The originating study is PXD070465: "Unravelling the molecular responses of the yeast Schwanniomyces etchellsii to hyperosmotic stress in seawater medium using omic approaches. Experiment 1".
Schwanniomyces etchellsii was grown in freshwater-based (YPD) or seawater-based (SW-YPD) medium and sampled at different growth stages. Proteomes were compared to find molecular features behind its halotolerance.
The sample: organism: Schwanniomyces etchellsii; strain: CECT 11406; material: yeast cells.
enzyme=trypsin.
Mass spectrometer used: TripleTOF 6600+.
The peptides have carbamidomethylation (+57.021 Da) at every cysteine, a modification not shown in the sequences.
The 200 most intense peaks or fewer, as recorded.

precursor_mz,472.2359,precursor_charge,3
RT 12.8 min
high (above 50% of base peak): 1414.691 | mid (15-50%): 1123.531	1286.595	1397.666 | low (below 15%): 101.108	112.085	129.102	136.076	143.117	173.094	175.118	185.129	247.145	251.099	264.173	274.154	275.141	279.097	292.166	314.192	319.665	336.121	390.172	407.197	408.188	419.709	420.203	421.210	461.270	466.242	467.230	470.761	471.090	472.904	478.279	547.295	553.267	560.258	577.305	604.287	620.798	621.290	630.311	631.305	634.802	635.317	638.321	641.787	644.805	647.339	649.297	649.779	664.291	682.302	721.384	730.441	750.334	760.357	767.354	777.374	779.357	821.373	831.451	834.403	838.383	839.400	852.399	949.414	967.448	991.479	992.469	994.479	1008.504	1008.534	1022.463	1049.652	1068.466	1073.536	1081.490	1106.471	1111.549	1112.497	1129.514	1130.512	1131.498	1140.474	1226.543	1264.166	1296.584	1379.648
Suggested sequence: KYDGIAECFRR
Match confidence: secure, 99%
Could also be: none found
Mods: only the fixed ones
Calculated monoisotopic mass: 1413.6823 Da
Precursor mass error: +2.5 ppm
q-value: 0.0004
Peak assignments: 101.11 = a1; 136.08 = imm(Y); 175.12 = y1; 264.17 = a2; 274.15 = b2-18; 275.14 = b2-17; 292.17 = b2; 314.19 = y2-17; 319.67 = y4^2; 336.12 = int. YDG; 390.17 = b3-17; 407.20 = b3; 419.71 = y6^2; 553.27 = y9-18^2; 577.31 = b5; 620.80 = b10^2; 621.29 = y4-17; 631.31 = b6-17; 634.80 = y10-18^2; 638.32 = y4; 750.33 = y5-17; 760.36 = b7-17; 767.35 = y5; 777.37 = b7; 821.37 = y6-17; 991.48 = y8-17; 1008.50 = y8; 1123.53 = y9; 1286.60 = y10; 1414.69 = p